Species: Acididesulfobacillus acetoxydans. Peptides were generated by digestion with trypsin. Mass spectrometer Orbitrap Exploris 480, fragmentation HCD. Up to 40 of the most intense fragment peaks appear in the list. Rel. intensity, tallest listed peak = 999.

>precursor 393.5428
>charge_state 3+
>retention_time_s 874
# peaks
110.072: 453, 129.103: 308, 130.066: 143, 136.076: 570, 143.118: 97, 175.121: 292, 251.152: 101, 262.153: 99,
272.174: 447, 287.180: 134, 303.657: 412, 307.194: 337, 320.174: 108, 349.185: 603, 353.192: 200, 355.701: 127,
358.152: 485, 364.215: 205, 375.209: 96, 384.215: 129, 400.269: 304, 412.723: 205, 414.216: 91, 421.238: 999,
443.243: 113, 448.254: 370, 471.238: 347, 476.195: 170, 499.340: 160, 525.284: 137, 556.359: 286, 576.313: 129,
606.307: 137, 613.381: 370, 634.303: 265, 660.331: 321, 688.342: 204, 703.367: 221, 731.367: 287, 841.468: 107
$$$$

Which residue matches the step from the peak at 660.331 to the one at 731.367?
Here the gap is 71.036, a match for alanine (A) with its residue mass of 71.037.

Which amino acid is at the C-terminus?
R, that is, arginine.

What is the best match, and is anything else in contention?
YRPWGAVSSR
Assignment confidence: 0.99
Other possibilities: none in contention

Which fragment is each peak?
349.19 = y3+, 136.08 = imm Y, 448.25 = y4+, 660.33 = b5+, 175.12 = y1+, 731.37 = b6+, 703.37 = a6+, 576.31 = y6+, 320.17 = b2+, 262.15 = y2+, 414.22 = internal WGAV
Another precursor seems to contribute: GYHLYVGGNGGVKPR/4 at m/z 394.21, with 272.17 = y2+, 358.15 = b3+, 400.27 = y3+, 471.24 = b4+, 499.34 = y4+, 556.36 = y5+, 613.38 = y6+, 634.30 = b5+, 841.47 = y9+